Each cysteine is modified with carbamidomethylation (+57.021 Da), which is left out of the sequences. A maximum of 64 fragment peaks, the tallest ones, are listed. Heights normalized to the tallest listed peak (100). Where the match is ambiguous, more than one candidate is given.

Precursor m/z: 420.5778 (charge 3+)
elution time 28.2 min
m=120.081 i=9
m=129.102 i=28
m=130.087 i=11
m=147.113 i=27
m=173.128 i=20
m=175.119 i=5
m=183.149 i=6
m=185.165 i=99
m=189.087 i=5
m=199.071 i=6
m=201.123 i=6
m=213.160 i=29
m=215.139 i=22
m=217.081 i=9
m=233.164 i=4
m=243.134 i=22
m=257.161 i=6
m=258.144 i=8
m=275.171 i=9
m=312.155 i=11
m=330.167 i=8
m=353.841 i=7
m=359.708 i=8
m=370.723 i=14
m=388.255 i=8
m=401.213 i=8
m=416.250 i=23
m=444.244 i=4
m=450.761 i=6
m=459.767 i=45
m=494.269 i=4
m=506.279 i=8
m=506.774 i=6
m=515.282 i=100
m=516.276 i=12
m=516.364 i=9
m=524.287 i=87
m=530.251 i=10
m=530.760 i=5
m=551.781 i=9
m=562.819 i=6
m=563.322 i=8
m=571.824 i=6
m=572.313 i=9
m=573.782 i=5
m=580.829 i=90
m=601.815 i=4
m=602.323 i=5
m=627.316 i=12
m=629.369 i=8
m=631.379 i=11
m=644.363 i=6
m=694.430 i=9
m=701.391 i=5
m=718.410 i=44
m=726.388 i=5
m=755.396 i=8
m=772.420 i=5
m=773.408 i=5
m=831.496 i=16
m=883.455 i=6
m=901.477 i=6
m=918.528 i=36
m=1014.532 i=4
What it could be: {"VLESLSDKIQK": "99%"}
Modifications: none | Calculated mass: 1258.7133 Da | Precursor neutral mass: 1258.712 Da
Peak identities: 147.113 y1 | 275.171 y2 | 388.255 y3 | 631.379 y5 | 718.410 y6 | 359.708 y6 2+ | 831.496 y7 | 416.250 y7 2+ | 918.528 y8 | 459.767 y8 2+ | 524.287 y9 2+ | 580.829 y10 2+ | 213.160 b2 | 129.102 y1-H2O | 130.087 y1-NH3 | 257.161 y2-H2O | 258.144 y2-NH3 | 450.761 y8-H2O 2+ | 515.282 y9-H2O 2+ | 571.824 y10-H2O 2+ | 572.313 y10-NH3 2+ | 185.165 a2 | 173.128 internal SL-CO | 189.087 internal ES-CO | 199.071 internal ES-H2O | 201.123 internal SL | 215.139 internal LE-CO | 217.081 internal ES | 243.134 internal LE | 312.155 internal LES-H2O | 330.167 internal LES | 444.244 internal LSDK

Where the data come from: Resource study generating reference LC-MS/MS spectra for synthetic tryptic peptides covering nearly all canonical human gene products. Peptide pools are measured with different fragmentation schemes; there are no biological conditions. The sample: run type: standard. The peptide ions were fragmented by HCD. The peptides are synthetic standards.